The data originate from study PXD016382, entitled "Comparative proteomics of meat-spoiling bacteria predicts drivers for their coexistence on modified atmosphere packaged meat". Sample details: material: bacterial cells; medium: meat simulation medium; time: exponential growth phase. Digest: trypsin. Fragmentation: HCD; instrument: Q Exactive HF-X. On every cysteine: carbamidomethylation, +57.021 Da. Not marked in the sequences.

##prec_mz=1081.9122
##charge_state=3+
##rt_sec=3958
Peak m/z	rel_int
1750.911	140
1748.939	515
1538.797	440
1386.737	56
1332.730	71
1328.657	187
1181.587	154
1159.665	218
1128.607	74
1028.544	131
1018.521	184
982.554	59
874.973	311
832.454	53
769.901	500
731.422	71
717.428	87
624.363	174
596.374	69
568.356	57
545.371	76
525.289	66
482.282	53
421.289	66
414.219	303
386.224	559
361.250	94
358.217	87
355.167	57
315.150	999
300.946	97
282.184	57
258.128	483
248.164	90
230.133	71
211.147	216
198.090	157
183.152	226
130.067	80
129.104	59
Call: DLSGVSSTQISLPFITAGSN[Deamidated]GPMHLEITLTR
Match confidence: 0.30
Annotation: {"y19++": 1028.544, "y21++": 1128.607, "y8": 982.554, "b4-H2O": 355.167, "y26++": 1386.737}